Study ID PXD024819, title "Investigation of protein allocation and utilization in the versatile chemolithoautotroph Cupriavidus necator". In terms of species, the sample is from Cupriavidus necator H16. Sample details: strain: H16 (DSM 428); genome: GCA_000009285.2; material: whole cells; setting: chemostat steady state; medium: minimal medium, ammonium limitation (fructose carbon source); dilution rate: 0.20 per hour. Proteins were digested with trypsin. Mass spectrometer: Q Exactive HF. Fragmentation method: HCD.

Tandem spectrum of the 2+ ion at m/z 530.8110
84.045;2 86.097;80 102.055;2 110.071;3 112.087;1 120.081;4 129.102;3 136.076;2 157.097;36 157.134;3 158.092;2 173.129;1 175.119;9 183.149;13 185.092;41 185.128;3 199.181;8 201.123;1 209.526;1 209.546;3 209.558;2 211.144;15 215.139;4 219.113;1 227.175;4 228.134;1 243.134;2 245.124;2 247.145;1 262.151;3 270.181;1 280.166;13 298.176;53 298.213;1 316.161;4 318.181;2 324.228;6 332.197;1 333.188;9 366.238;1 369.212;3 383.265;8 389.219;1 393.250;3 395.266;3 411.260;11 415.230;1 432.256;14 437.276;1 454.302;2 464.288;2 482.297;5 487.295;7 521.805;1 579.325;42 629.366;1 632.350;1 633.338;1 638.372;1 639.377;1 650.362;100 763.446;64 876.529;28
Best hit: SPLLAFVASR
Conf.: 0.99
Modified residues: none
Chemical formula: C49H81N13O13
Precursor error: -0.2 ppm
Share of listed intensity explained: 95%
Measured neutral mass: 1059.607 Da
Order not fixed by the main ion series: none
Annotated peaks:
84.045;2[?] 86.097;80[immonium L/I] 102.055;2[?] 110.071;3[?] 112.087;1[immonium R-NH3] 120.081;4[immonium F] 129.102;3[?] 136.076;2[?] 157.097;36[a2] 157.134;3[int LA-CO] 158.092;2[y1-NH3] 173.129;1[?] 175.119;9[y1] 183.149;13[int PL-CO] 185.092;41[b2] 185.128;3[int LA] 199.181;8[int LL-CO] 201.123;1[?] 209.526;1[?] 209.546;3[?] 209.558;2[?] 211.144;15[int PL] 215.139;4[?] 219.113;1[int AF] 227.175;4[int LL] 228.134;1[?] 243.134;2[?] 245.124;2[y2-NH3] 247.145;1[int FV] 262.151;3[y2] 270.181;1[a3] 280.166;13[b3-H2O] 298.176;53[b3] 298.213;1[int LLA] 316.161;4[y3-NH3] 318.181;2[int AFV] 324.228;6[int PLL] 332.197;1[int LAF] 333.188;9[y3] 366.238;1[?] 369.212;3[?] 383.265;8[a4] 389.219;1[int AFVA] 393.250;3[b4-H2O] 395.266;3[int PLLA] 411.260;11[b4] 415.230;1[y4-NH3] 432.256;14[y4] 437.276;1[?] 454.302;2[a5] 464.288;2[b5-H2O] 482.297;5[b5] 487.295;7[y9++] 521.805;1[parent-H2O++] 579.325;42[y5] 629.366;1[b6] 632.350;1[y6-H2O] 633.338;1[y6-NH3] 638.372;1[?] 639.377;1[?] 650.362;100[y6] 763.446;64[y7] 876.529;28[y8]